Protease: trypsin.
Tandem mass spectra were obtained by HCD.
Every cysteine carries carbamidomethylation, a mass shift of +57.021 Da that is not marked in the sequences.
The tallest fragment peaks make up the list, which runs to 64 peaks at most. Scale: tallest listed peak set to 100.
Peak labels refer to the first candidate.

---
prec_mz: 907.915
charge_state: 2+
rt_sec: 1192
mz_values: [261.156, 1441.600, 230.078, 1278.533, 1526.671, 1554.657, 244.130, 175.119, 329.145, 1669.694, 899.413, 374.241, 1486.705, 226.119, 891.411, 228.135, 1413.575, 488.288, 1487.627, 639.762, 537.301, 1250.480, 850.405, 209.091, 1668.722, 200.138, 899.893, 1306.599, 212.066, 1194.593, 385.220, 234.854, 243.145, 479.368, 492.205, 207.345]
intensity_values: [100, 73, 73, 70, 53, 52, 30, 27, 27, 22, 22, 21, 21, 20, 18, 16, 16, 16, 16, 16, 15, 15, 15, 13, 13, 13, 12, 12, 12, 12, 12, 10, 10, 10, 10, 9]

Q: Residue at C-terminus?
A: Lysine, K.

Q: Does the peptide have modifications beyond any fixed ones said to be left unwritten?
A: The answer is no.

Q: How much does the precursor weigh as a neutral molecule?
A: 1813.815 Da. Working: subtract the proton mass 1.00728 from the m/z, then multiply by 2.

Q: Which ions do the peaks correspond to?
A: 261.156: y2, 374.241: y3, 537.301: y4, 1194.593: y9, 1486.705: y11, 850.405: y13 2+, 230.078: b2, 329.145: b3, 492.205: b4, 1278.533: b10, 639.762: b10 2+, 1441.600: b11, 1554.657: b12, 1668.722: b13, 243.145: y2-H2O, 244.130: y2-NH3, 891.411: y7-H2O, 1306.599: y10-NH3, 212.066: b2-H2O, 1526.671: a12, 899.413: p-NH3 2+, 200.138: IN-CO internal, 228.135: IN internal

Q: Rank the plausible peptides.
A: DNVYEERENEYINK [very strong]

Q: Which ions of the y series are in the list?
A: y2, y3, y4, y9, y11 and y13.

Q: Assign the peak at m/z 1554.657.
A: That's b12 at m/z 1554.657, in other words the first 12 residues (DNVYEERENEYI), charge 1+.